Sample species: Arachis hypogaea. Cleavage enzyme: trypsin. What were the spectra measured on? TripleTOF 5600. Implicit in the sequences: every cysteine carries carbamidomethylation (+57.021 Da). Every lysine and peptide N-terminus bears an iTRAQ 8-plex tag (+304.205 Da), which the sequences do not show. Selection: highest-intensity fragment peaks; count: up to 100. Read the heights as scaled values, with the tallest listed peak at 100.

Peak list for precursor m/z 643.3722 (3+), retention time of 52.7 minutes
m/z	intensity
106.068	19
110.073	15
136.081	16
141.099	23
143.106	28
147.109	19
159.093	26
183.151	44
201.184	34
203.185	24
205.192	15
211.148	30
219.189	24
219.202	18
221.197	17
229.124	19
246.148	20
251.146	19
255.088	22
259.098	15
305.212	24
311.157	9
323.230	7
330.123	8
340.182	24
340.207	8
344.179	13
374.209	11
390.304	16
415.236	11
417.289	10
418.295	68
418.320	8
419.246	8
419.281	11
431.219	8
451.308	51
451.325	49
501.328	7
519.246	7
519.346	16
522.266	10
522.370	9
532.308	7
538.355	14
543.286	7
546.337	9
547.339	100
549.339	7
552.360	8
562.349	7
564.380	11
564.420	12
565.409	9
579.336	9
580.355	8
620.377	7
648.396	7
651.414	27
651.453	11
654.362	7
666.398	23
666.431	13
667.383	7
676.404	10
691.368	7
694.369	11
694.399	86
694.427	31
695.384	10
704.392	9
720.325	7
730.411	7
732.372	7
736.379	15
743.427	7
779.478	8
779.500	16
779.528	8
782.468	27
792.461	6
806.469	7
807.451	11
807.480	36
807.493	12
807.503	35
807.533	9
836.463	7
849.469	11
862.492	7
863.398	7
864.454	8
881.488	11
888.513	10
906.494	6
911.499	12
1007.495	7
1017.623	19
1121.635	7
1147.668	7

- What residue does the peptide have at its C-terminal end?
  It is lysine (K).

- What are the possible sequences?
  LEFIPLEMSLK
Assignment confidence: almost certain
Other contenders: none

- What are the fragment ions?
  305.212	intact tag
340.182	internal-PLE
390.304	a1+
418.295	b1+
451.325	y1+
519.346	a2+
547.339	b2+
666.398	a3+
676.404	b3-H2O+
694.399	b3+
782.468	y4+
807.493	b4+
911.499	y5+
1017.623	b6+
1121.635	y7+

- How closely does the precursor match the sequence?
  The theoretical m/z is 643.3844, which gives an error of -19.0 ppm.

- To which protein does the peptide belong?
  NAD-dependent epimerase/dehydratase domain-containing protein (Ahy_A03g013818, A0A445DW92), residues 301 to 311.

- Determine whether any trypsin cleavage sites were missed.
  No missed cleavages.

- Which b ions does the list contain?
  b1, b2, b3, b4 and b6.